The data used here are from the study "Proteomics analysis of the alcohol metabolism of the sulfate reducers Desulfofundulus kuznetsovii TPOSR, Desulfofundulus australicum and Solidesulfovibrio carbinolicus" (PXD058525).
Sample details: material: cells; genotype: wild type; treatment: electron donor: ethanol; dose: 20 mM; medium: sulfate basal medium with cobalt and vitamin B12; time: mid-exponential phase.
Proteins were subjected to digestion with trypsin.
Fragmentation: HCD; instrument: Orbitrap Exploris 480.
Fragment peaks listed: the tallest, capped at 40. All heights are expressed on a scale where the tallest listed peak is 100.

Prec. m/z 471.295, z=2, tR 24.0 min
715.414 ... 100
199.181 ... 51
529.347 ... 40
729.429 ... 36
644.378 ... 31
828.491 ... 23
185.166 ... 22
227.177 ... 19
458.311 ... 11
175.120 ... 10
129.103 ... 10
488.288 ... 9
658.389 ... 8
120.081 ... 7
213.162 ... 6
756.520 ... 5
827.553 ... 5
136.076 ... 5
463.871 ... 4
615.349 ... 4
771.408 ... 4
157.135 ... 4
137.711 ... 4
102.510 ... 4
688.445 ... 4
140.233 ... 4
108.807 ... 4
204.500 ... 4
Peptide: LLADAGIIR
Est. probability: 99%
Theoretical neutral mass: 940.5706 Da; Matched intensity: 65%; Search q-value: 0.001; Order not shown by the fragments: G6-I8
Assigned peaks:
mz,ion
175.120,y1
199.181,a2
227.177,b2
458.311,y4
529.347,y5
644.378,y6
715.414,y7
828.491,y8